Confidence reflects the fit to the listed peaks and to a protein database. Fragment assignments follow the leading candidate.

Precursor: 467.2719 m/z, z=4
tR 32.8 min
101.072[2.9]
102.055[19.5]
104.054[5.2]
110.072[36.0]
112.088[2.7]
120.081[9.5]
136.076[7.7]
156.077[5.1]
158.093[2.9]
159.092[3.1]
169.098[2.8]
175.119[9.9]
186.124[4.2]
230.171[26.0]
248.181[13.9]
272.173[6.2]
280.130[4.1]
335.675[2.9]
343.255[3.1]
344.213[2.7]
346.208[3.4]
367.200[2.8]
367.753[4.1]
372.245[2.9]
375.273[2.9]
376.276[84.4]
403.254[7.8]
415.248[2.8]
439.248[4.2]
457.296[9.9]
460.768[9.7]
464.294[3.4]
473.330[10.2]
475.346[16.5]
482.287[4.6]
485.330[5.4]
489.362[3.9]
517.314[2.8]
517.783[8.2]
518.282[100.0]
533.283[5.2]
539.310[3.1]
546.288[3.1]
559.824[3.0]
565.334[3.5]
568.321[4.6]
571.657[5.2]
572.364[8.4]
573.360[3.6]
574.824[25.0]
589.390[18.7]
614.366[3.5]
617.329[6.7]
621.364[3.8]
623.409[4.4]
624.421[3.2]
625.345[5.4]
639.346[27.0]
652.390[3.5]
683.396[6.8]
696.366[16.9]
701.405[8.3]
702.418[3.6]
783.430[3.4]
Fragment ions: 376.276: y1 +K[+229.1629], 475.346: y2 +V, 589.390: y3 +N, 403.254: b3(2+) +[+229.1629]-SMK[+229.1629], 460.768: b4(2+) +D, 518.282: b5(2+) +D, 574.824: b6(2+) +L, 639.346: b7(2+) +E, 696.366: b8(2+) +N, 572.364: y3-NH3, 701.405: y4-NH3, 102.055: imm E, 104.054: imm M, 230.171: intact tag
Putative peptide: [+229.1629]-SMK[+229.1629]DDLENVK[+229.1629]
Conf.: high
Chemical formula: C72[13C]12H143N16[15N]3O25S; Monoisotopic mass: 1865.0537 Da; Intensity explained: 58%; Cleavages seen: 7 of 9; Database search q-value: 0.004; Protein: Integrin beta-1 (Itgb1, P49134); Location: 154-163; Protein's organism: Rattus norvegicus; Observed mass: 1865.058 Da; Peptide ends: one end was not made by the enzyme; Order taken from the database: S1-K3

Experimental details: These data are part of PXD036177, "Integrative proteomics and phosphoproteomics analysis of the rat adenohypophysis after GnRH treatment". The sample was prepared from Rattus norvegicus. Recorded for this sample: material: adenohypophysis; multiplexed conditions: negative control and GnRH (gonadorelin) treated. Proteolysis: trypsin. Measured on Q Exactive HF (HCD).